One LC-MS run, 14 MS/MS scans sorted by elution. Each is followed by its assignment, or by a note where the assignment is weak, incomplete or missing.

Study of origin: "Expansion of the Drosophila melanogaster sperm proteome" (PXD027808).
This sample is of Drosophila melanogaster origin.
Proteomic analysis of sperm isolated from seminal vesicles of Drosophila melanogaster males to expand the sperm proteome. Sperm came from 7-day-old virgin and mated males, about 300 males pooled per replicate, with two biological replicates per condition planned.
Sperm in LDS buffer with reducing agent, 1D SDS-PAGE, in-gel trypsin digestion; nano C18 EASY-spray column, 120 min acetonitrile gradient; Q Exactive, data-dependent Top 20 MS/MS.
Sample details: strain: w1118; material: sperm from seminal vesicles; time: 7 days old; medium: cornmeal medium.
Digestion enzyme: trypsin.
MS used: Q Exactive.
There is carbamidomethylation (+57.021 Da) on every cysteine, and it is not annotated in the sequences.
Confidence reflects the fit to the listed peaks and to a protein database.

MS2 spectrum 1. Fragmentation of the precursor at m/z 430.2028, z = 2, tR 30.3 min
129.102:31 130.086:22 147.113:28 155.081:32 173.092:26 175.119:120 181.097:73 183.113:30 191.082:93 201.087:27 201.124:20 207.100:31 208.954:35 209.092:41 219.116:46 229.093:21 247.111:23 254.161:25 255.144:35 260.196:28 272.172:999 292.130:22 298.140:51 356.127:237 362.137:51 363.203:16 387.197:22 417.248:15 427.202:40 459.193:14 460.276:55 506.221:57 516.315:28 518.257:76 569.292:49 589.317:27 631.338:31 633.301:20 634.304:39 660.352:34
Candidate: EPM[Oxidation]VDPR (moderate, 75%)
Annotation: 175.119 is y1, 209.092 is b2-H2O, 219.116 is int. M[Oxidation]V-CO, 247.111 is int. M[Oxidation]V, 254.161 is y2-H2O, 255.144 is y2-NH3, 272.172 is y2, 356.127 is b3-H2O, 362.137 is int. M[Oxidation]VD, 387.197 is y3, 459.193 is int. PM[Oxidation]VD, 633.301 is y5

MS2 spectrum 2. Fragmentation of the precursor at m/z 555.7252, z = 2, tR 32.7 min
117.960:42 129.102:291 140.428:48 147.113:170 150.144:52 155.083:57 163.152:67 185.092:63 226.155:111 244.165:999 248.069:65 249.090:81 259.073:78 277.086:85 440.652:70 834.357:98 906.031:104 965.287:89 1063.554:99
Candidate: M[Oxidation]ESCDLDPK (moderate, 80%)
Annotation: 129.102 is y1-H2O, 147.113 is y1, 226.155 is y2-H2O, 244.165 is y2, 248.069 is int. SC, 249.090 is a2, 259.073 is b2-H2O, 277.086 is b2, 834.357 is y7

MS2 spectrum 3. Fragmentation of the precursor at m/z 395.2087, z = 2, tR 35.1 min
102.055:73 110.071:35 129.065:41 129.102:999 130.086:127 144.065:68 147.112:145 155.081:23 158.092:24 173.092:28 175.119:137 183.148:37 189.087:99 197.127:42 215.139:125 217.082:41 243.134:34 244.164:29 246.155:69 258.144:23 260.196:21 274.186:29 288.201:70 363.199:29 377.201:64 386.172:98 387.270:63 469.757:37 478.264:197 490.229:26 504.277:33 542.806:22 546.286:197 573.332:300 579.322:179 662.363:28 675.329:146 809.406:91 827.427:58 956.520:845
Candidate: DTGELVR (low, 50%)
Annotation: 102.055 is imm(E), 158.092 is y1-NH3, 175.119 is y1, 189.087 is a2, 217.082 is b2, 274.186 is y2, 387.270 is y3, 573.332 is y5

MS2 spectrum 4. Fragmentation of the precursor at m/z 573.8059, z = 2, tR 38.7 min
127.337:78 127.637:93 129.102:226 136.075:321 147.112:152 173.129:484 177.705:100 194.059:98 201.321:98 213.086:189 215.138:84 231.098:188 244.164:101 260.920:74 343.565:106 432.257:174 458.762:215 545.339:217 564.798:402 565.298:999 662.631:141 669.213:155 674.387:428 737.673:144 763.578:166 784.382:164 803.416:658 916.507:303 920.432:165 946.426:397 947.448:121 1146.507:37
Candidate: ETLEEIREK (high, 95%)
Annotation: 129.102 is y1-H2O, 147.112 is y1, 213.086 is b2-H2O, 215.138 is int. TL, 231.098 is b2, 432.257 is y3, 458.762 is y7 2+, 545.339 is y4, 564.798 is precursor-H2O 2+, 565.298 is precursor-NH3 2+, 674.387 is y5, 803.416 is y6, 916.507 is y7

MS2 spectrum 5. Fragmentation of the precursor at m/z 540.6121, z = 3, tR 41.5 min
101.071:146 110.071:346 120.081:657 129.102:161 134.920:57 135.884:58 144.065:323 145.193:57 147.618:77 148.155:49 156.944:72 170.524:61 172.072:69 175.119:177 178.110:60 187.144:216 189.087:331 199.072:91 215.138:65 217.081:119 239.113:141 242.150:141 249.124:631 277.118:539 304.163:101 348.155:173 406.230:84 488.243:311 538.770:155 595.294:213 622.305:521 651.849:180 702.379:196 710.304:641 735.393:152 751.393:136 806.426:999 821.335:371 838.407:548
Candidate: DTTLITHSSTTSVTR (high, 90%)
Annotation: 110.071 is imm(H), 175.119 is y1, 189.087 is a2, 199.072 is b2-H2O, 217.081 is b2, 488.243 is y9 2+, 538.770 is y10 2+, 651.849 is y12 2+, 702.379 is y13 2+, 751.393 is y7

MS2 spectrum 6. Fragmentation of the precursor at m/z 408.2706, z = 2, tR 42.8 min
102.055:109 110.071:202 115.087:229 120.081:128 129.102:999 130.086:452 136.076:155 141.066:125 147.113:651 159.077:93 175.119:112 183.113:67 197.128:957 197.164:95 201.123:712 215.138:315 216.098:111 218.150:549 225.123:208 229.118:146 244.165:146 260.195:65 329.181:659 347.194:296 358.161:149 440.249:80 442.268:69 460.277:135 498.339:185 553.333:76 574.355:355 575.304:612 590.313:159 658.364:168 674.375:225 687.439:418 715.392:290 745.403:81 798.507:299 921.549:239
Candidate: KAEKLVK (low, 50%) or KVKAELK (very low, 15%)
Another sequence also explains some of the peaks.
Annotation under the best match: 102.055 is imm(E), 129.102 is y1-H2O, 130.086 is y1-NH3, 147.113 is y1, 183.113 is b2-NH3, 329.181 is b3, 440.249 is b4-NH3, 442.268 is int. AEKL, 553.333 is b5-NH3, 687.439 is y6

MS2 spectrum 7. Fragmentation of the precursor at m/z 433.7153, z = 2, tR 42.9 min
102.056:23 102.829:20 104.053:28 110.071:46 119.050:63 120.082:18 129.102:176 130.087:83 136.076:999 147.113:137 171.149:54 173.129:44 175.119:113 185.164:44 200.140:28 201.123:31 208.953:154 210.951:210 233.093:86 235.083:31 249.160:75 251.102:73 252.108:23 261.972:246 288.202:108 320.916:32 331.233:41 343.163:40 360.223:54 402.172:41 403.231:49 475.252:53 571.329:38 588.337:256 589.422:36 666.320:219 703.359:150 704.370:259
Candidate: YDLDNVK (high, 95%)
Annotation: 129.102 is y1-H2O, 130.087 is y1-NH3, 136.076 is imm(Y), 147.113 is y1, 251.102 is a2, 343.163 is int. LDN, 360.223 is y3, 475.252 is y4, 588.337 is y5, 703.359 is y6

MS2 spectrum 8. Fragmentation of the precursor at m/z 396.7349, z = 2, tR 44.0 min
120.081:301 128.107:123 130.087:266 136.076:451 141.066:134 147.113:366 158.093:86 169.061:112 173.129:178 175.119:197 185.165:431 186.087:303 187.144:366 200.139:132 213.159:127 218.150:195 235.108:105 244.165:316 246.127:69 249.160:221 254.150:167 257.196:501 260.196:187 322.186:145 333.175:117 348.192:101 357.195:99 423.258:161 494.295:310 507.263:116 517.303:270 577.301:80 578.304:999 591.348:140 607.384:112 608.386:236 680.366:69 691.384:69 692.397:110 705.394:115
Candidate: ANIAYLK (high, 90%)
Annotation: 130.087 is y1-NH3, 136.076 is imm(Y), 147.113 is y1, 158.093 is a2, 169.061 is b2-NH3, 186.087 is b2, 260.196 is y2, 348.192 is int. IAY, 423.258 is y3, 494.295 is y4, 607.384 is y5

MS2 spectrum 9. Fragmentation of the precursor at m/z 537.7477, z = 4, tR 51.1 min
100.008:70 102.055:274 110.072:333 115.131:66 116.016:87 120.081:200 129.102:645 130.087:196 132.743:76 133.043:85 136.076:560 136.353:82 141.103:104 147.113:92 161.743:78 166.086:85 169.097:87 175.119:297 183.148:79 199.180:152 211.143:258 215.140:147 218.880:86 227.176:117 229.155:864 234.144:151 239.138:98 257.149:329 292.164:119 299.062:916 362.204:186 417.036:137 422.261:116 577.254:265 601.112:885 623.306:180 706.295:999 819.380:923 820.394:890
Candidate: no confident match

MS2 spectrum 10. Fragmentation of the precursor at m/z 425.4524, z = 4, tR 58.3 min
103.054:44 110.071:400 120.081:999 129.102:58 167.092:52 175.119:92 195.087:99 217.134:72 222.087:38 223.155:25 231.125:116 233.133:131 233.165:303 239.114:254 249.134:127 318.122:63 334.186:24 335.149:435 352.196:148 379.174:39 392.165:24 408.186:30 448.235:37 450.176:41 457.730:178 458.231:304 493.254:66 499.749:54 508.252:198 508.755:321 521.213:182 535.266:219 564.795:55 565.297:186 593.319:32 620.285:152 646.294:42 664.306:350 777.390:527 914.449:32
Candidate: KHPFM[Oxidation]INGHVADCR selected as M+1 (high, 85%)
Annotation: 110.071 is imm(H), 120.081 is imm(F), 175.119 is y1, 249.134 is b2-NH3, 318.122 is y2-NH3, 335.149 is y2, 379.174 is y6 2+, 392.165 is int. PFM[Oxidation], 450.176 is y3, 493.254 is b4-NH3, 521.213 is y4, 593.319 is b5-CH4SO, 620.285 is y5
Probably co-isolated: FITHLESLCR, charge 3, m/z 425.89; its peaks: 448.235 is y3, 535.266 is y4, 664.306 is y5, 777.390 is y6, 914.449 is y7

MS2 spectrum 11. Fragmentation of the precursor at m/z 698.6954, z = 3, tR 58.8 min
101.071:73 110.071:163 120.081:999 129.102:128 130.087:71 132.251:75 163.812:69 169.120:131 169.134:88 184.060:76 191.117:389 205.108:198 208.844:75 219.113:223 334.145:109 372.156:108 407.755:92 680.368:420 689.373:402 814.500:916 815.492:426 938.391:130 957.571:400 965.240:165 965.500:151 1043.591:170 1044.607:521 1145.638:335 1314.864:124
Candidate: FAELM[Oxidation]SNEITQPVETIKK (low, 60%)
Annotation: 101.071 is imm(Q), 120.081 is imm(F), 129.102 is y1-H2O, 130.087 is y1-NH3, 191.117 is a2, 219.113 is b2, 407.755 is y7 2+, 814.500 is y7, 938.391 is b8, 965.500 is b17-H2O 2+, 1043.591 is y9

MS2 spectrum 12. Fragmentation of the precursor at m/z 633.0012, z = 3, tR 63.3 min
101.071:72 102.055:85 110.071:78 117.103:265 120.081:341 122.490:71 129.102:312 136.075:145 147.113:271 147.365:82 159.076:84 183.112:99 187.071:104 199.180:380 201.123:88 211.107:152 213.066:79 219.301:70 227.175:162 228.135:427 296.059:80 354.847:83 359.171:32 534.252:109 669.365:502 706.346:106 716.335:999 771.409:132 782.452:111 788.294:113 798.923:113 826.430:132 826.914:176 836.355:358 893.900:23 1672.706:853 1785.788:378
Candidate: VQQGFGELNAAIANHSIK (high, 90%)
Annotation: 101.071 is imm(Q), 102.055 is imm(E), 110.071 is imm(H), 120.081 is imm(F), 129.102 is y1-H2O, 147.113 is y1, 211.107 is b2-NH3, 228.135 is b2, 669.365 is y6, 771.409 is y15 2+, 782.452 is y7, 826.430 is y16-H2O 2+

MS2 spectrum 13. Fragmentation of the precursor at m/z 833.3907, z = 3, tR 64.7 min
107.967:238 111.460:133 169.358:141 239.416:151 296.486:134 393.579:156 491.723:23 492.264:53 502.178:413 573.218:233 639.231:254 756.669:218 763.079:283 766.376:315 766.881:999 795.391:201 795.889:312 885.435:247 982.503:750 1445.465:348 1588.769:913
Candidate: none found

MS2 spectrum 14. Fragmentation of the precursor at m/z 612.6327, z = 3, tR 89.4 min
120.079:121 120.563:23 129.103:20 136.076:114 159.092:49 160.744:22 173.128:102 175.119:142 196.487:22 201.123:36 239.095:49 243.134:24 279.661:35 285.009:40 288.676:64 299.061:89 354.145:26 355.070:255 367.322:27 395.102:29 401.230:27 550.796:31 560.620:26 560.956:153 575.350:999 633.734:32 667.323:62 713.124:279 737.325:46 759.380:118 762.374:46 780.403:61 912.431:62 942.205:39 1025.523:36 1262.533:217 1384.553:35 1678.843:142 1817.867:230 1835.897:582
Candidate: none found